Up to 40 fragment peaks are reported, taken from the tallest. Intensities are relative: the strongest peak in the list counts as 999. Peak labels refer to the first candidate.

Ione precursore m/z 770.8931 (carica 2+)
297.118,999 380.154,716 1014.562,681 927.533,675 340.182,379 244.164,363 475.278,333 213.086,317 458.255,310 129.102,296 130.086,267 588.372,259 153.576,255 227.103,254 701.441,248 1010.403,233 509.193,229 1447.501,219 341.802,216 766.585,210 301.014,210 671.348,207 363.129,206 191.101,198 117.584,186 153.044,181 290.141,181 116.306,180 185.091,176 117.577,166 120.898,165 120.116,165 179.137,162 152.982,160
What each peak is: 588.372 y5, 927.533 y8 +PEL, 297.118 b3 +[Gln->pyro-Glu]-QGQ, 129.102 y1-H2O, 130.086 y1-NH3, 458.255 y4-NH3, 380.154 b4-H2O, 509.193 b5-H2O
First choice: [Gln->pyro-Glu]-QGQTESPELIQSIK [toss-up, 60%]
Precursor neutral mass: 1539.772 Da

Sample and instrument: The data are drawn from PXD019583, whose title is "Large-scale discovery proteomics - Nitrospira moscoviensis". Source organism: Nitrospira moscoviensis. Protease for the digest: trypsin. These spectra were measured on Q Exactive.